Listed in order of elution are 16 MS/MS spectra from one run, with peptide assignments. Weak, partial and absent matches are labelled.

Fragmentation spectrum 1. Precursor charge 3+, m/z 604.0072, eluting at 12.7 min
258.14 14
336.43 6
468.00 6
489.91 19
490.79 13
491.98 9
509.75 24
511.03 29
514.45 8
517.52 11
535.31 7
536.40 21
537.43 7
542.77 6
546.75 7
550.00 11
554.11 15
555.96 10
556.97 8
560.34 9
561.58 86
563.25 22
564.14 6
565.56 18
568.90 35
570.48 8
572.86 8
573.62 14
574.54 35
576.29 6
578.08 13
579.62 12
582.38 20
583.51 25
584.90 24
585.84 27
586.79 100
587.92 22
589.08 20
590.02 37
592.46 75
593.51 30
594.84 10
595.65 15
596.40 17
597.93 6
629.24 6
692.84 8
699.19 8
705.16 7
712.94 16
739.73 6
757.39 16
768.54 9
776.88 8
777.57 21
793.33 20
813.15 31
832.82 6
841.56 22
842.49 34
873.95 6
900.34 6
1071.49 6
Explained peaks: 258.14 y3+ +PAA, 514.45 y5+ +KK, 1071.49 y10+, 629.24 y11++ +K(+57.02), 692.84 y12++ +K, 757.39 y13++ +E, 793.33 y14++ +A, 841.56 y15++ +P, 561.58 y15+++, 712.94 b12++, 776.88 b13++ +K, 574.54 b15+++ +PA, 511.03 b9-H2O++, 536.40 y10++ or b5-H2O+
Peptide call: KPAEKK(+57.02)PTTEEKKPAA [75%] or KPAEK(+57.02)KPTTEEKKPAA [15%]
The fragments leave the site open.
Precursor neutral mass: 1809.000 Da

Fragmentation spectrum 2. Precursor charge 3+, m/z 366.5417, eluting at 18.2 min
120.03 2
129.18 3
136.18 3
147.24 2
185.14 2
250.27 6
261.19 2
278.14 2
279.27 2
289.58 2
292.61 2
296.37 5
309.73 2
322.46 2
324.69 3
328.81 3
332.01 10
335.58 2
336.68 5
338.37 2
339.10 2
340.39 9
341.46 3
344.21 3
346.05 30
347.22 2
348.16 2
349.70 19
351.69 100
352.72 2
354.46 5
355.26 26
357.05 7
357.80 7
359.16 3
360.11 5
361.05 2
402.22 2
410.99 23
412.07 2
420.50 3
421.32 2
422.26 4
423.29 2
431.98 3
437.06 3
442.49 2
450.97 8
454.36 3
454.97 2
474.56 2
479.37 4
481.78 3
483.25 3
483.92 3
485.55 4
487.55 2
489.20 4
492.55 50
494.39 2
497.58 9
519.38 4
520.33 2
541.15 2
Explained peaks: 147.24 y1+ +K, 332.01 y2+ +K(+57.02), 479.37 y3+ +F, 410.99 y6++ +KNV, 492.55 y7++ +Y, 136.18 imm Y
Peptide call: NYKNVFK(+57.02)K [35%] or NYK(+57.02)NVFKK [10%]
The fragments leave the site open.
Precursor neutral mass: 1096.603 Da

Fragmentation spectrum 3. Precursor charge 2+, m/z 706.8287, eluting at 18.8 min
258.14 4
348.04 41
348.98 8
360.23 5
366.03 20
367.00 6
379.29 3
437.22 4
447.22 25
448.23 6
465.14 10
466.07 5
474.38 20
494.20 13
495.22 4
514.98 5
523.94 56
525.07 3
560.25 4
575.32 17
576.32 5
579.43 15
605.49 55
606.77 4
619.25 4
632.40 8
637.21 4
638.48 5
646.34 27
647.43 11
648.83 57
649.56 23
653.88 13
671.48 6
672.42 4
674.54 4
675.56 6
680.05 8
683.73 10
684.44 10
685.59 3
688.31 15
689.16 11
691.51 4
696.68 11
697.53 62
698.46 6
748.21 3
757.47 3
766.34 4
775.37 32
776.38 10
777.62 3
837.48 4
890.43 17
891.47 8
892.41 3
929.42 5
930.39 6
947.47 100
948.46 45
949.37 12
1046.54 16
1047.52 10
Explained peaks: none made
Peptide call: no peptide assigned
Precursor neutral mass: 1411.643 Da

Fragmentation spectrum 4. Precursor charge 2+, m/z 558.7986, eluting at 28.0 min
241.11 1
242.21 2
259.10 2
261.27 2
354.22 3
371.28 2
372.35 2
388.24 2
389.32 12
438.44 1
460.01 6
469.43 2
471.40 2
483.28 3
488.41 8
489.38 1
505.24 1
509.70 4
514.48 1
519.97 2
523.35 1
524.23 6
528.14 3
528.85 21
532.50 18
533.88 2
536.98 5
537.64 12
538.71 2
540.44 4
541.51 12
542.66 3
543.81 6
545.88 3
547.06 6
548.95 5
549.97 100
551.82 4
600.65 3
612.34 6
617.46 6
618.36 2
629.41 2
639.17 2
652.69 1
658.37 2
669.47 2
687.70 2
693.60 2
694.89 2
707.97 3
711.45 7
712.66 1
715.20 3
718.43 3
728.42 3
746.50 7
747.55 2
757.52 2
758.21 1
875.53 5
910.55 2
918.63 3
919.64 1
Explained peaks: 261.27 y2+ +AK(+43.01), 389.32 y3+ +K, 488.41 y4+ +V, 617.46 y5+ +E, 746.50 y6+ +E, 875.53 y7+ +E, 728.42 b6+, 372.35 y3-NH3+, 471.40 y4-NH3+, 354.22 b3-NH3+, 483.28 b4-NH3+, 612.34 b5-NH3+, 711.45 b6-NH3+, 910.55 b8-NH3+, 549.97 prec-H2O++, 489.38 y4+ 13C, 618.36 y5+ 13C, 747.55 y6+ 13C
Peptide call: QLEEEVKAK(+43.01) [55%] or QLEEEVK(+43.01)AK [30%]
The fragments leave the site open.
Precursor neutral mass: 1115.583 Da

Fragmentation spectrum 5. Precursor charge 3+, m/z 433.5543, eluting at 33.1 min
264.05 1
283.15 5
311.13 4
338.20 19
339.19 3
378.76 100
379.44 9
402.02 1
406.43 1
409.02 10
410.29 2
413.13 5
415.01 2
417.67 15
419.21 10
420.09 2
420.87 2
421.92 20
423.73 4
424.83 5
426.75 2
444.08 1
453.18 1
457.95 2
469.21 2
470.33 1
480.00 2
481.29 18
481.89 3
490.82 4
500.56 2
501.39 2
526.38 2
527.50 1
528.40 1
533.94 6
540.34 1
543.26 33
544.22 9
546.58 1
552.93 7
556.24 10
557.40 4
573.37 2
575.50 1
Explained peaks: 338.20 y2+ +YR, 378.76 y5++ +FRD, 543.26 b4+, 423.73 b6++ +FR, 481.29 b7++ +D, 410.29 b3-H2O+, 544.22 b4+ 13C
Peptide call: (+57.02)-KLEDFRDYR [70%] or K(+57.02)LEDFRDYR [15%]
The fragments leave the site open.
Precursor neutral mass: 1297.641 Da

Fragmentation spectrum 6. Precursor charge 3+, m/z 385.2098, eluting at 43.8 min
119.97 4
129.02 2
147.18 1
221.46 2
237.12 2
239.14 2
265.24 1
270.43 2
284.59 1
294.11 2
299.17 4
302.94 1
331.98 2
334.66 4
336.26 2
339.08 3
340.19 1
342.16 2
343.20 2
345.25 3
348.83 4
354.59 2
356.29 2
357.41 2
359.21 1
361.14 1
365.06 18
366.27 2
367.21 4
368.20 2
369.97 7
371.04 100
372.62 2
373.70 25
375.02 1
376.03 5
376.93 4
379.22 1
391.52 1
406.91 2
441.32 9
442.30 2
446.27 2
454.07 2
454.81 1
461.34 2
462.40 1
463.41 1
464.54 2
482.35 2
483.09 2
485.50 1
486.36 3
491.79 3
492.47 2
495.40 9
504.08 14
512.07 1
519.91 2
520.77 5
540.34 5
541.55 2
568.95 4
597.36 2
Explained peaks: 441.32 y3+ +FFK, 540.34 y4+ +V, 486.36 b4+, 504.08 b8++, 367.21 b3-H2O+, 495.40 b8-H2O++, 442.30 y3+ 13C
Peptide call: (+43.01)-FGHTKVFFK [75%] or FGHTK(+43.01)VFFK [10%]
The fragments leave the site open.
Precursor neutral mass: 1152.608 Da

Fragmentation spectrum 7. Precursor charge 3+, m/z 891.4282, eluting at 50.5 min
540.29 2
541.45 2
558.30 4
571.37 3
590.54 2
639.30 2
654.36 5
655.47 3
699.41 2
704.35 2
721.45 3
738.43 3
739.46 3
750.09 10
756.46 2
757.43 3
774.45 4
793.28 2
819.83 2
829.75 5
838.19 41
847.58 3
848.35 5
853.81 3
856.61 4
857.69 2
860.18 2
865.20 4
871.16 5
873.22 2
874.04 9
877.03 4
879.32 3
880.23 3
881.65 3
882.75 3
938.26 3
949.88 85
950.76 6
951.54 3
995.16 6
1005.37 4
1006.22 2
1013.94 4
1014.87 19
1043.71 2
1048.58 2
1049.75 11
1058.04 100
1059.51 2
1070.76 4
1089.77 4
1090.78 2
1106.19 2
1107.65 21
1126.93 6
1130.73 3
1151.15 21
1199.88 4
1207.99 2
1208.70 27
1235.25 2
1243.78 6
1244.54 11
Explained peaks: none made
Peptide call: not identified
Precursor neutral mass: 2671.263 Da

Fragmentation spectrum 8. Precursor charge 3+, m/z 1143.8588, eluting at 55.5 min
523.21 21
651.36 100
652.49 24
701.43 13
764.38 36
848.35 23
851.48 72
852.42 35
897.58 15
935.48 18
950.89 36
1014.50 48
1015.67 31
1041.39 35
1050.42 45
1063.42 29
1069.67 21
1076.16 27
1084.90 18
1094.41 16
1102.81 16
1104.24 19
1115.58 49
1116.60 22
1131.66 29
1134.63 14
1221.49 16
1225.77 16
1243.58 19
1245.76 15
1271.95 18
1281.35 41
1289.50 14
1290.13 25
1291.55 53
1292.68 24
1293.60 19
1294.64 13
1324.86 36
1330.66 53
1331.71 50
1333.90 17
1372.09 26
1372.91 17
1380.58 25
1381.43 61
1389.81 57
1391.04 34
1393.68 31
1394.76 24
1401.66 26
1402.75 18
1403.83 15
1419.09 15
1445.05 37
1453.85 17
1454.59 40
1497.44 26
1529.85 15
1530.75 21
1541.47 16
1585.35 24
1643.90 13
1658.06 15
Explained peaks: 523.21 y5+, 651.36 y7+ +GA, 764.38 y8+ +L, 851.48 y9+ +S, 1014.50 y10+ +Y, 1115.58 y11+ +T, 1243.58 y12+ +Q, 1330.66 y13+ +S, 1401.66 y14+ +A, 1529.85 y15+ +Q, 1291.55 y25++, 848.35 b7+, 935.48 b8+ +S, 1063.42 b9+ +Q, 1134.63 b10+ +A, 1221.49 b11+ +S, 1393.68 b13+ +AT, 1643.90 b15+ +SY, 950.89 b17++ +QQ, 1050.42 b19++ +QA, 1289.50 b23++, 1389.81 b25++ +SL, 1453.85 b27++ +GA, 1497.44 b28++ +S, 701.43 b6+ or y14++, 652.49 y7+ 13C, 852.42 y9+ 13C, 1015.67 y10+ 13C, 1116.60 y11+ 13C, 1331.71 y13+ 13C, 1394.76 b13+ 13C, 1402.75 y14+ 13C
Peptide call: RQESEAFSQASATSYQQQASQTYSLGASSSSR with an M+1 precursor [45%] or RQESEAFSQASATSYQ(+0.98)QQASQTYSLGASSSSR [20%] or RQESEAFSQASATSYQQ(+0.98)QASQTYSLGASSSSR [15%] or RQESEAFSQASATSYQQQ(+0.98)ASQTYSLGASSSSR [5%]
Precursor neutral mass: 3428.555 Da (M+1 peak)

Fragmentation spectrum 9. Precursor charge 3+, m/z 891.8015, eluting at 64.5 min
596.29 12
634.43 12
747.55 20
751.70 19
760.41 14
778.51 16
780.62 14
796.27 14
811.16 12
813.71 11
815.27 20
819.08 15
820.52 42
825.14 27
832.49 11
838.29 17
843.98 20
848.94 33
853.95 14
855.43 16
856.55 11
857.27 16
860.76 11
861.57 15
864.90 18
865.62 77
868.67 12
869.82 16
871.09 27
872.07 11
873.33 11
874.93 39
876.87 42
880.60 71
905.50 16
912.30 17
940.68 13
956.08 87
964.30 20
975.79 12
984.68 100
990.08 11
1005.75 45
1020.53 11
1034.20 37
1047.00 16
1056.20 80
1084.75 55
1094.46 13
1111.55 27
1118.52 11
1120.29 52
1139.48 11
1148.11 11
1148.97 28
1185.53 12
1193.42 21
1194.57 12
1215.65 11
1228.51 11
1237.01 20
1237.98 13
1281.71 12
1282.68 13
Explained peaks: 634.43 y5+, 747.55 y6+ +L, 848.94 y13++, 940.68 y15++ +AL, 1148.11 y19++, 865.62 b9+, 964.30 b17++, 1020.53 b18++ +L
Peptide call: GSSFQTVSALHRENLNK(+57.02)LMTNLR [25%] or GSSFQTVSALH(+57.02)RENLNKLMTNLR [5%]
The fragments leave the site open.
Precursor neutral mass: 2672.383 Da

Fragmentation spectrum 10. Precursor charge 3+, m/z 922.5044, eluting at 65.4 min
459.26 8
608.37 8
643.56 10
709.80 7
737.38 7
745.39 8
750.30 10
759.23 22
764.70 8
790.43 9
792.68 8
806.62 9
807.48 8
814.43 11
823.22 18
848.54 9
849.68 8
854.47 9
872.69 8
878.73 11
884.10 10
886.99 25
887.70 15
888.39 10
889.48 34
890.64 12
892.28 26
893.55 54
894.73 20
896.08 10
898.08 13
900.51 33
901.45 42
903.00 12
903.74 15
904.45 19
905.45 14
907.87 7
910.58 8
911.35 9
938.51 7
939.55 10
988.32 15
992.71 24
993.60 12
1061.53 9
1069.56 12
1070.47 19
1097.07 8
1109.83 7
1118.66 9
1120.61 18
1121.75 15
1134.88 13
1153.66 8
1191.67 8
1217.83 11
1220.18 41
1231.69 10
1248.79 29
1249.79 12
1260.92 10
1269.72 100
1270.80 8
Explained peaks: 459.26 y5+, 643.56 y7+ +AI, 806.62 y8+ +Y, 893.55 y9+ +S, 992.71 y10+ +V, 1120.61 y11+ +Q, 1248.79 y12+ +Q, 888.39 y17++, 938.51 y18++ +T, 988.32 y19++ +V, 1069.56 y20++ +Y, 790.43 b7+, 889.48 b8+ +V, 1118.66 b10+ +TK, 709.80 b13++ +GQN, 759.23 b14++ +V, 823.22 b15++ +Q, 886.99 b16++ +Q, 1061.53 b19++ +VSY, 1097.07 b20++ +A, 1153.66 b21++ +I, 1217.83 b23++ +GA, 1231.69 y12-NH3+, 890.64 b8+ 13C, 894.73 y9+ 13C, 993.60 y10+ 13C, 1121.75 y11+ 13C, 1249.79 y12+ 13C
Peptide call: VKVGNEYVTKGQNVQQVSYAIGALAK with an M+1 precursor [65%] or VKVGNEYVTKGQN(+0.98)VQQVSYAIGALAK [10%] or VKVGNEYVTKGQ(+0.98)NVQQVSYAIGALAK [10%]
Precursor neutral mass: 2764.491 Da (M+1 peak)

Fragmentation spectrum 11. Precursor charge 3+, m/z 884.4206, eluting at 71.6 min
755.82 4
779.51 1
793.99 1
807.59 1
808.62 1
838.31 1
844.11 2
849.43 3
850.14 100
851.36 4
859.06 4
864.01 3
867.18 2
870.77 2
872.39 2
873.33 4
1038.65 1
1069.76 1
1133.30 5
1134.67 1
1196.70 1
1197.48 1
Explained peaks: none made
Peptide call: none found
Precursor neutral mass: 2650.240 Da

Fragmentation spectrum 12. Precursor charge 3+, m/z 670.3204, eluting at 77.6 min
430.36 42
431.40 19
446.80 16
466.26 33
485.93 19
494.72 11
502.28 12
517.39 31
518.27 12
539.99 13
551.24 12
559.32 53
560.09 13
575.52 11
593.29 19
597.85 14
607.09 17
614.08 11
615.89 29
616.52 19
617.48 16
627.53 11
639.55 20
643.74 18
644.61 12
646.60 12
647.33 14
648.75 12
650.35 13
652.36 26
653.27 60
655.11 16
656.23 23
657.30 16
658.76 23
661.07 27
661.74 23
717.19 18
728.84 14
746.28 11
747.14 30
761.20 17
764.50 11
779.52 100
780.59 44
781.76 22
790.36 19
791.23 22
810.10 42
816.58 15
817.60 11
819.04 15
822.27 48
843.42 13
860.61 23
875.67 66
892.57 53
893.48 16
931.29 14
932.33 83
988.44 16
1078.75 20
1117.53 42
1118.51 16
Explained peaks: 430.36 y4+, 517.39 y5+ +S, 779.52 y7+ +DF, 892.57 y8+ +L, 1078.75 y10+ +GE, 539.99 y10++, 575.52 y11++ +A, 466.26 b9++, 988.44 b10+ +G, 494.72 b10++, 1117.53 b11+ +E, 559.32 b11++, 615.89 b12++ +L, 747.14 b14++ +DF, 819.04 b16++ +SG, 875.67 b17++ +L, 932.33 b18++ +L, 843.42 b8-NH3+, 485.93 b10-H2O++, 810.10 b16-H2O++, 790.36 b15++ or y15++, 518.27 y5+ 13C, 780.59 y7+ 13C, 893.48 y8+ 13C, 1118.51 b11+ 13C
Peptide call: RSGEGQ(+0.98)EDAGELDFSGLLK [75%] or R(+0.98)SGEGQEDAGELDFSGLLK [10%]
The fragments leave the site open.
Precursor neutral mass: 2007.939 Da

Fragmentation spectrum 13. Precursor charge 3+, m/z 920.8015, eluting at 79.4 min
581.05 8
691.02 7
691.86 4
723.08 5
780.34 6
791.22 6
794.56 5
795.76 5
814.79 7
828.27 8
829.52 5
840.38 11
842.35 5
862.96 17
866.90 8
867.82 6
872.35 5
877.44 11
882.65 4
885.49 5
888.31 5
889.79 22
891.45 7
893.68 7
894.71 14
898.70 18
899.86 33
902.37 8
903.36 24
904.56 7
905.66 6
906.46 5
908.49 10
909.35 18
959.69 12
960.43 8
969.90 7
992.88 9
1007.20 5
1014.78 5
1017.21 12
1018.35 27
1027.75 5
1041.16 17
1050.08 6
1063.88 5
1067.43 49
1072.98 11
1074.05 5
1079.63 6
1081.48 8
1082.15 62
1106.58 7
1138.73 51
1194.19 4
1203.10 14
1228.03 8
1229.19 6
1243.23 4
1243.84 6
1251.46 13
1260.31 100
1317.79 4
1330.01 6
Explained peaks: 723.08 y14++, 903.36 y17++ +M(+15.99)VD, 1082.15 y20++ +EDL, 1138.73 y21++ +I, 1203.10 y22++ +E, 1260.31 y23++ +N, 842.35 b7+, 840.38 y9-H2O+ or y23+++, 894.71 b15++ or y17-H2O++
Peptide call: LQNEIEDLM(+15.99)VDVERSN(+0.98)AAAAALDKK [75%]
Precursor neutral mass: 2759.383 Da

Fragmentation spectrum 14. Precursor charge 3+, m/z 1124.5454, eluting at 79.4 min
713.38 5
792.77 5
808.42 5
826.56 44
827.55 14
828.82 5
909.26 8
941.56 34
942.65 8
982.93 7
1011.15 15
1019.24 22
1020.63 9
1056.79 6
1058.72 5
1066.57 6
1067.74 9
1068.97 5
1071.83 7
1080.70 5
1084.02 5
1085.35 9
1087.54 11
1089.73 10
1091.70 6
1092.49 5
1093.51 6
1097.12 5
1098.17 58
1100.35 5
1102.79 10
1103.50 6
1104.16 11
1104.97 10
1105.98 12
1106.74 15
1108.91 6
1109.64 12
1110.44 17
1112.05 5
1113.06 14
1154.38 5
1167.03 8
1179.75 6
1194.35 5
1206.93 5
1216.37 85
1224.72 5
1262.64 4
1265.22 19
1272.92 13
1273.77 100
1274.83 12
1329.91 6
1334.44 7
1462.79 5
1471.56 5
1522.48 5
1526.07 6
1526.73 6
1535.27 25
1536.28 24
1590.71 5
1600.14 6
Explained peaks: 713.38 y6+, 826.56 y7+ +L, 941.56 y8+ +D, 1056.79 y9+ +D, 1019.24 y17++, 909.26 y23+++, 1085.35 b19++, 1216.37 b21++ +FD, 1273.77 b22++ +D, 1535.27 b27++, 1067.74 y18-H2O++, 1020.63 b9+ or b18++, 827.55 y7+ 13C
Peptide call: IGIFSEN(+0.98)EEVTDRAYTGREFDDLPLAEQR [30%] or IGIFSENEEVTDRAYTGREFDDLPLAEQR with an M+1 precursor [5%]
Precursor neutral mass: 3370.614 Da

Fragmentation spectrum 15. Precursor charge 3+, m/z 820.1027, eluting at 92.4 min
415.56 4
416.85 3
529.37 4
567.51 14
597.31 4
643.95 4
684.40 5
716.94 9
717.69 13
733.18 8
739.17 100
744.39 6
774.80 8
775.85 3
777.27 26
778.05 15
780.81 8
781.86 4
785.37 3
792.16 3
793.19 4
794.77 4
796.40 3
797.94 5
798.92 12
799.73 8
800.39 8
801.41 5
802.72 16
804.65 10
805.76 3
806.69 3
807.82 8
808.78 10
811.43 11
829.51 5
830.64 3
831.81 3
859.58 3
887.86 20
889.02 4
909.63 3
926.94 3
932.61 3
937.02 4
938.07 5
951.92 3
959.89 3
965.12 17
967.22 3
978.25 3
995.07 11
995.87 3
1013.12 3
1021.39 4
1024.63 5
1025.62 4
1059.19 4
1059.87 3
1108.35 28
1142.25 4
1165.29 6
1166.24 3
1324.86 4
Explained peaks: 829.51 y8+, 780.81 y15++, 887.86 y17++ +IT, 937.02 y18++ +V, 1059.19 y20++ +ED, 739.17 y21+++ +P, 1165.29 y22++ +D, 777.27 y22+++, 684.40 b7+, 811.43 y8-H2O+, 830.64 y8+ 13C
Peptide call: GADPEDVITGAFKVLDPEGKGTIK with an M+1 precursor [85%]
Formula: C109H177N27O37 | Bond coverage: 7 of 23 | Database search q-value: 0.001 | Precursor neutral mass: 2457.286 Da (M+1 peak)

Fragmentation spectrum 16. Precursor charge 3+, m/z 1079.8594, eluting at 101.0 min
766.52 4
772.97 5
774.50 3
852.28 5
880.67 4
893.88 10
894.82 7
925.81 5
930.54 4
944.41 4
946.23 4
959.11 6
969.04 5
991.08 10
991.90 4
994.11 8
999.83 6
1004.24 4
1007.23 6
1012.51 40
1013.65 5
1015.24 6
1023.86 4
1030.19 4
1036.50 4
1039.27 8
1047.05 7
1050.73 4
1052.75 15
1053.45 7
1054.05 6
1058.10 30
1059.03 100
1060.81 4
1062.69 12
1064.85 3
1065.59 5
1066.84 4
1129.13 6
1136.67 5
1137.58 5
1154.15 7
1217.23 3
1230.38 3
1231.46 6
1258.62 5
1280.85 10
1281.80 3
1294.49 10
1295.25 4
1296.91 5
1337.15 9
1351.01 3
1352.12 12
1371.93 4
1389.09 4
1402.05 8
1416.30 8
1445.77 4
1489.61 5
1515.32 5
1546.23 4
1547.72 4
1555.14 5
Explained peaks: 1065.59 y9+, 1136.67 y10+ +A, 1154.15 y21++, 1012.51 y27+++, 930.54 b8+, 893.88 b15++, 1294.49 b24++
Peptide call: SDLSRELEEISERLEEAGGATSVQIEM(+15.99)NK with an M+1 precursor [85%]
Formula: C132H222N38O54S | Bond coverage: 6 of 28 | Precursor neutral mass: 3236.556 Da (M+1 peak)

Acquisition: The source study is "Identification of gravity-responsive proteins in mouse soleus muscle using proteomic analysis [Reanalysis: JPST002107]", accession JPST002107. This sample is of Mus musculus origin. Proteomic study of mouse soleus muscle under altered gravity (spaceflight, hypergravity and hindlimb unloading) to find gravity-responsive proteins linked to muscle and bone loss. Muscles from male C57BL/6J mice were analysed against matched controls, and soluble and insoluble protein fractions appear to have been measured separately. Protein digestion was performed with trypsin. Fragmentation: CID; instrument: LTQ Orbitrap Elite. Fragment m/z values are accurate only to about 0.5.